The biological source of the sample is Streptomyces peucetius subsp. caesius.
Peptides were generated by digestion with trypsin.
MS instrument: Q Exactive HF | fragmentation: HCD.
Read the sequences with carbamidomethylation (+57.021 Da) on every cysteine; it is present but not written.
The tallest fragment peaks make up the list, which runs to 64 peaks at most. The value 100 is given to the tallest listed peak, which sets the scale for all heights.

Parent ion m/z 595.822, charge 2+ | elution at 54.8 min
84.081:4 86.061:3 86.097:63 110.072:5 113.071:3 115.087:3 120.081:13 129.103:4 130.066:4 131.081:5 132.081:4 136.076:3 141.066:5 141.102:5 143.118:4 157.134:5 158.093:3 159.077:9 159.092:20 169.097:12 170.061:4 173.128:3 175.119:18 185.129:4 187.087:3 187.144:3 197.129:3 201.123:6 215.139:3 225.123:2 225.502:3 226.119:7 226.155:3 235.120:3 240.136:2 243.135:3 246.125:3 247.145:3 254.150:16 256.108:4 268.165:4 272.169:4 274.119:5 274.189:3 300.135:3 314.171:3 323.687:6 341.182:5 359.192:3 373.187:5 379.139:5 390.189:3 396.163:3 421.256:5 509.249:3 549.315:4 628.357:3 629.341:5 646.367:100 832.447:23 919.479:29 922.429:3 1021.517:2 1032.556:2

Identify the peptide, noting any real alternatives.
GTLSWPQFVR
Conf.: 99%

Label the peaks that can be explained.
175.119 -> y1 | 274.189 -> y2 | 421.256 -> y3 | 549.315 -> y4 | 646.367 -> y5 | 323.687 -> y5 2+ | 832.447 -> y6 | 919.479 -> y7 | 1032.556 -> y8 | 159.077 -> b2 | 359.192 -> b4 | 158.093 -> y1-NH3 | 629.341 -> y5-NH3 | 141.066 -> b2-H2O | 254.150 -> b3-H2O | 341.182 -> b4-H2O | 131.081 -> a2 | 173.128 -> internal-LS-CO | 187.144 -> internal-TL-CO | 197.129 -> internal-TL-H2O | 201.123 -> internal-LS | 215.139 -> internal-TL | 226.119 -> internal-PQ | 246.125 -> internal-SW-CO | 247.145 -> internal-FV | 256.108 -> internal-SW-H2O | 274.119 -> internal-SW | 373.187 -> internal-PQF | 86.097 -> imm. L/I | 120.081 -> imm. F | 159.092 -> imm. W

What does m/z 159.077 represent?
Assignment for m/z 159.077: b2, i.e. the first 2 residues (GT), charge 1+.

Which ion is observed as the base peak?
m/z 646.367, ion y5, the last 5 residues (PQFVR), charge 1+.

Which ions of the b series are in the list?
b2 and b4.

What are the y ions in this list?
y1, y2, y3, y4, y5, y6, y7 and y8.